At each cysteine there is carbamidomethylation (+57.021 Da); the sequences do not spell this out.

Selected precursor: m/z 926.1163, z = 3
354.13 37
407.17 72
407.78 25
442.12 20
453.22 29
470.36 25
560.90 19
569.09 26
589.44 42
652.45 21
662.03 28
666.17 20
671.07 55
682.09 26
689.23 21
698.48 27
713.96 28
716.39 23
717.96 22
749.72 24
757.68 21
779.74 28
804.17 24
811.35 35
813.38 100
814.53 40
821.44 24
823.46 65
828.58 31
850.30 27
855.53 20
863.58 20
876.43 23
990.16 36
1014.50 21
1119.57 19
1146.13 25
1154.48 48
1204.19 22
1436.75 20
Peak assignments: {"b5-NH3+": 354.13, "y8++": 407.17, "b6-NH3+": 453.22, "b6+": 470.36, "b8-NH3+": 652.45, "y14-H2O++": 662.03, "y14++": 671.07, "y7-H2O+": 698.48, "y7+": 716.39, "y8+": 813.38, "y8+ M+1": 814.53, "y20++": 990.16, "y10+": 1014.50, "y23++": 1154.48, "b15+": 1436.75}
Possible sequences:
#1 GNAGAVAQERGPQAEPATGSNPPSAQTGR - 60%

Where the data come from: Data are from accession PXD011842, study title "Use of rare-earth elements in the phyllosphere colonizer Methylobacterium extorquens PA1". Sample species: Methylorubrum extorquens PA1. Sample conditions: strain: PA1; material: bacterial cells. Peptides were produced with trypsin as the protease. Run on Orbitrap Fusion, fragmented with HCD. Fragment masses are of low resolution, good to about 0.5 m/z.